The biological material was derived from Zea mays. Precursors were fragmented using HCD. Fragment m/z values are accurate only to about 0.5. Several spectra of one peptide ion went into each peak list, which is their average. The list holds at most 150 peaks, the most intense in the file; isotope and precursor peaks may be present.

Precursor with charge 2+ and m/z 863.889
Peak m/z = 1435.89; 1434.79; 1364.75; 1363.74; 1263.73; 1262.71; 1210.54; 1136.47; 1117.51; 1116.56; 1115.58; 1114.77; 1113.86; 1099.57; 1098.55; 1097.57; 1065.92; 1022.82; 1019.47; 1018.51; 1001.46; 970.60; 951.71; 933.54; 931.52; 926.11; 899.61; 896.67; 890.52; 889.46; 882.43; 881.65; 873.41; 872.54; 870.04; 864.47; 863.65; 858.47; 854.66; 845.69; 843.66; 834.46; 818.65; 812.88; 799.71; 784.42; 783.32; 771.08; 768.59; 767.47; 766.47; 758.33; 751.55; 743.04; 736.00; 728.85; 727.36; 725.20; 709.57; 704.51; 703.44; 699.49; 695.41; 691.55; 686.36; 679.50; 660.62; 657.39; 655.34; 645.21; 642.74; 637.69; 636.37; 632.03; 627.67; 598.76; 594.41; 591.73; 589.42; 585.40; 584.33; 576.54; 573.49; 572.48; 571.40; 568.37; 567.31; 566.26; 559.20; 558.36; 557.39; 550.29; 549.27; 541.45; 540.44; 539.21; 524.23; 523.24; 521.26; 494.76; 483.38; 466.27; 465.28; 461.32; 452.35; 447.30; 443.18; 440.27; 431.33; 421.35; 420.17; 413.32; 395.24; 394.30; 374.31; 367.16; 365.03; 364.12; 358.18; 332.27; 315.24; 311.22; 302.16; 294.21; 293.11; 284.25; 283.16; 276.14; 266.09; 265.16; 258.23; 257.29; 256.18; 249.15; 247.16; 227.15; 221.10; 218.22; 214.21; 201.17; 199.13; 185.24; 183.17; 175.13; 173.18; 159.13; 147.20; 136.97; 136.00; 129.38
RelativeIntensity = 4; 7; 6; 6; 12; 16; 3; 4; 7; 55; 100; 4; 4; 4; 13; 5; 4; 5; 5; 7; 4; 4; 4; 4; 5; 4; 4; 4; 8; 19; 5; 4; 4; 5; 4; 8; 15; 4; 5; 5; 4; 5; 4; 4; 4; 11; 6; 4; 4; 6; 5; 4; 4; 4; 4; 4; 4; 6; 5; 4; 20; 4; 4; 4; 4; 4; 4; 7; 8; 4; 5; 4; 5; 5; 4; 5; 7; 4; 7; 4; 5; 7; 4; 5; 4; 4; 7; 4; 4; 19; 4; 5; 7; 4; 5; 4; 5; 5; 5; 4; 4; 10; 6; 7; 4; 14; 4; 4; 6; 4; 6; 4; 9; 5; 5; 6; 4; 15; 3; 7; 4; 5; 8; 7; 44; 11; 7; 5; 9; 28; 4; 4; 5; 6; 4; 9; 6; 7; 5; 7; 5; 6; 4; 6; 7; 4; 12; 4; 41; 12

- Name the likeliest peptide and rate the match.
  YEATFPEWNQENAK
Certainty: near certain

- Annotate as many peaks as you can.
  y1 at 147.20, y2 at 218.22, y3 at 332.27, y4 at 461.32, y5 at 589.42, y6 at 703.44, y7 at 889.46, y8 at 1018.51, y9 at 1115.58, y9++ at 558.36, y10 at 1262.71, y11 at 1363.74, y12 at 1434.79, b2 at 293.11, b3 at 364.12, b4 at 465.28, y2-NH3 at 201.17, y3-NH3 at 315.24, y6-NH3 at 686.36, y8-NH3 at 1001.46, y9-H2O at 1097.57, y9-NH3 at 1098.55, b4-H2O at 447.30, b5-H2O at 594.41, a2 at 265.16, a5 at 584.33, imm W at 159.13, b3 isotope at 365.03, y6 isotope at 704.51, y7 isotope at 890.52, y8 isotope at 1019.47, y9-NH3 isotope at 1099.57, y9 isotope at 1116.56, y10 isotope at 1263.73, y11 isotope at 1364.75, y12 isotope at 1435.89